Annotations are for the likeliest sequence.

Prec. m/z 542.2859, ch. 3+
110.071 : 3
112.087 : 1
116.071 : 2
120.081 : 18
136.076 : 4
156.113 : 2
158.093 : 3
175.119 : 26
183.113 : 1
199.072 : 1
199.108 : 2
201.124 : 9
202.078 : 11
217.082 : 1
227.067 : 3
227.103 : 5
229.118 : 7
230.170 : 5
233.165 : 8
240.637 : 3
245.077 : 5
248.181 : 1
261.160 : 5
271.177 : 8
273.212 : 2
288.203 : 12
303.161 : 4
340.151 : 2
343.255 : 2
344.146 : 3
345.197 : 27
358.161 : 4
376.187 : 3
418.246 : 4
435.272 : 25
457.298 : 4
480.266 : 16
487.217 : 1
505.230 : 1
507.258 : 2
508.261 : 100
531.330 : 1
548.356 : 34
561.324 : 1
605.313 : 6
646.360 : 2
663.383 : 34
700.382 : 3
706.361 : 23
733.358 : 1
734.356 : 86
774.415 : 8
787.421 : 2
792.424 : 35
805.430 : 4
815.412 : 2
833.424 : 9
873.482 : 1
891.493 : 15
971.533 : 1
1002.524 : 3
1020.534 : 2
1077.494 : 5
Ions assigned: 112.09 -> imm R-NH3 | 120.08 -> imm F | 136.08 -> imm Y | 158.09 -> y1-NH3 | 175.12 -> y1 | 199.11 -> int PE-CO | 201.12 -> int EV-CO | 217.08 -> int ED-CO | 227.07 -> int ED-H2O | 227.10 -> int PE | 229.12 -> int EV | 230.17 -> whole tag | 233.17 -> int LF-CO | 245.08 -> int ED | 261.16 -> int LF | 271.18 -> y2-NH3 | 288.20 -> y2 | 340.15 -> int EVE-H2O | 344.15 -> int VED | 345.20 -> b1 | 358.16 -> int EVE | 376.19 -> int DLF | 418.25 -> y3-NH3 | 435.27 -> y3 | 480.27 -> a2 | 505.23 -> int EDLF | 508.26 -> b2 | 531.33 -> y4-NH3 | 548.36 -> y4 | 605.31 -> b3 | 646.36 -> y5-NH3 | 663.38 -> y5 | 706.36 -> a4 | 734.36 -> b4 | 774.42 -> y6-H2O | 792.42 -> y6 | 805.43 -> a5 | 815.41 -> b5-H2O | 833.42 -> b5 | 873.48 -> y7-H2O | 891.49 -> y7 | 1002.52 -> y8-H2O | 1020.53 -> y8 | 1077.49 -> b7
Proposed sequence: (tmt)-DYPEVEDLFIR
Reliability: 99%
Modified residues: a TMT 6/10/11-plex tag on the N-terminus | Calculated mass: 1623.8347 Da | Error: +0.7 ppm | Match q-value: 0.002 | Protein match: GNAT family N-acetyltransferase (EU348_10545, A0A411DMJ9) | Position in protein: 483-493 | Residues the ladder does not order: none

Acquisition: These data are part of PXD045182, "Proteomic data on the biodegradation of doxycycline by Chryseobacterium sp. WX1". Derived from Chryseobacterium sp. P567. Sample conditions: strain: WX1; material: cells; time: 24 h; medium: doxycycline degradation medium. Enzymatic digestion was performed using trypsin. Recorded with HCD fragmentation (instrument: Orbitrap Exploris 480).